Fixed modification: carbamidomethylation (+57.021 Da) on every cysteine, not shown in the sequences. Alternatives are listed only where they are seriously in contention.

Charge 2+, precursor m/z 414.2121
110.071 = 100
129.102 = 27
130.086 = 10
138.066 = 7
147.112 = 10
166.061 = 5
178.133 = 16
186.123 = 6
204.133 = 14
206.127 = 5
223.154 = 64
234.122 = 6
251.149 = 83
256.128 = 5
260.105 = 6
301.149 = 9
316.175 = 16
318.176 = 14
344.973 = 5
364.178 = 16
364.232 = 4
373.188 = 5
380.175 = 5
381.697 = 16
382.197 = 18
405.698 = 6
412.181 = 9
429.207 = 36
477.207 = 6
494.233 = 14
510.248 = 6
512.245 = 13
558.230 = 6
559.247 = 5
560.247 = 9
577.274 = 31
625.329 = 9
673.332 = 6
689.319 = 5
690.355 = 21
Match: HLMQNGK
P(correct): 99%
Not ruled out: -
Mods: none
Formula: C34H58N12O10S
Calculated monoisotopic mass: 826.4120 Da
Stretches of unproven order: M3-Q4
Peaks accounted for:
110.071	Imm-H
129.102	y_1-H2O
130.086	y_1-NH3
147.112	y_1
186.123	y_2-H2O
204.133	y_2
223.154	a_2
251.149	b_2
260.105	int MQ
301.149	y_3-NH3
318.176	y_3
364.178	b_3-H2O
373.188	int LMQ
405.698	p-NH3++
429.207	y_4-NH3
510.248	b_4
560.247	y_5-NH3
577.274	y_5
673.332	y_6-NH3
690.355	y_6

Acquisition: Sample organism: Homo sapiens. MS2 fragmentation method: HCD.